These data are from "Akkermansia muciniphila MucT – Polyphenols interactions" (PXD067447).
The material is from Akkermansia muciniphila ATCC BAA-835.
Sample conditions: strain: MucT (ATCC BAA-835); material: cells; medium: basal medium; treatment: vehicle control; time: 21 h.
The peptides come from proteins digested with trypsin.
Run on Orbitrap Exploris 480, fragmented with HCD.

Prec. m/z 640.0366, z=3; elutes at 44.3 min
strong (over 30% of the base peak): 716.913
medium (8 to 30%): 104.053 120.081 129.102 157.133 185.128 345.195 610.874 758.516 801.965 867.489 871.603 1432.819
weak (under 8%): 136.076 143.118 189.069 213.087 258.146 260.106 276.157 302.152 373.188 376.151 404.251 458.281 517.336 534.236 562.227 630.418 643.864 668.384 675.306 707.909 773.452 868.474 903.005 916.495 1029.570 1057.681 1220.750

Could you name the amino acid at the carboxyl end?
Lysine (K).

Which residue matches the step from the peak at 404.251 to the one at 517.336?
The match is leucine or isoleucine (L/I): gap 113.085, residue mass 113.084.

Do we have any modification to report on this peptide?
None.

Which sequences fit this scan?
LAMGIPDYWIKLLKEK
Conf.: very strong, 99%

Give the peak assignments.
immonium M = 104.053 | y1-18 = 129.102 | immonium Y = 136.076 | a2 = 157.133 | b2 = 185.128 | int MG = 189.069 | int PD = 213.087 | y2-18 = 258.146 | int AMG = 260.106 | y2 = 276.157 | int MGI = 302.152 | a4 = 345.195 | b4 = 373.188 | int PDY = 376.151 | y3 = 404.251 | y4 = 517.336 | int PDYW = 562.227 | y9^2 = 610.874 | y5 = 630.418 | y10^2 = 668.384 | y11-18^2 = 707.909 | y11^2 = 716.913 | y6 = 758.516 | y12^2 = 773.452 | y13^2 = 801.965 | y14^2 = 867.489 | y7 = 871.603 | y15^2 = 903.005 | y8 = 1057.681 | y9 = 1220.750 | y11 = 1432.819

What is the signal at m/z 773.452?
You are looking at y12^2 at m/z 773.452, which corresponds to the last 12 residues (IPDYWIKLLKEK), charge 2+.